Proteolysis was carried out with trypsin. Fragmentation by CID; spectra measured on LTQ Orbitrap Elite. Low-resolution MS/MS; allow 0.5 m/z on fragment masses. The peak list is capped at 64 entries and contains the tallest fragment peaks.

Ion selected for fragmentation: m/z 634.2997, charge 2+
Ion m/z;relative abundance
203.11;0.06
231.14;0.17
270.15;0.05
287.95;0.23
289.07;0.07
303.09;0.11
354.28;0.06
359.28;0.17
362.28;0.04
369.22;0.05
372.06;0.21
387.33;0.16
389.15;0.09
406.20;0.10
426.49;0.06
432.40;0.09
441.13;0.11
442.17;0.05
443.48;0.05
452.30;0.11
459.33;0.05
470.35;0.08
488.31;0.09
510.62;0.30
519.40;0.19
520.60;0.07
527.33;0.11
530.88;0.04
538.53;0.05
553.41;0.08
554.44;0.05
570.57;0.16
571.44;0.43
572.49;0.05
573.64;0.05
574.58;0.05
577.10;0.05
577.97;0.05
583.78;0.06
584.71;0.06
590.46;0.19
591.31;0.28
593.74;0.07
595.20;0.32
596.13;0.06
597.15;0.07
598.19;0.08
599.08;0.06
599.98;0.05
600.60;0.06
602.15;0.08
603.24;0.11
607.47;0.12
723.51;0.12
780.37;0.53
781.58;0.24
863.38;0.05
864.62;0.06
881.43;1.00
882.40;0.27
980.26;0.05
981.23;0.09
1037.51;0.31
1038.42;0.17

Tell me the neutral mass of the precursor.
The value is 1266.585 Da, the product of (m/z − 1.00728) and 2.

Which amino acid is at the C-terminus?
Arginine (R)

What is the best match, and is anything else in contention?
TEGVTGQYEQR
Reliability: 99%

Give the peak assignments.
- 303.09: y2
- 595.20: y4
- 723.51: y5
- 362.28: y5^2
- 780.37: y6
- 881.43: y7
- 441.13: y7^2
- 1037.51: y9
- 519.40: y9^2
- 583.78: y10^2
- 231.14: b2
- 287.95: b3
- 387.33: b4
- 488.31: b5
- 863.38: y7-H2O
- 270.15: b3-H2O
- 369.22: b4-H2O
- 470.35: b5-H2O
- 527.33: b6-H2O
- 203.11: a2
- 359.28: a4
- 432.40: y3 or y7-H2O^2
- 596.13: y4 13C
- 882.40: y7 13C
- 1038.42: y9 13C

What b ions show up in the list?
b2, b3, b4 and b5.

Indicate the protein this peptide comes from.
C2 domain-containing protein (CFC21_048796, A0A9R1G1W5, Triticum aestivum), residues 305 to 315; it is shared, with other genes numbering 2.

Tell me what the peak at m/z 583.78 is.
m/z 583.78 is labelled y10^2, which refers to the last 10 residues (EGVTGQYEQR), charge 2+.

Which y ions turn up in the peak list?
y2, y4, y5, y6, y7, y9 and y10.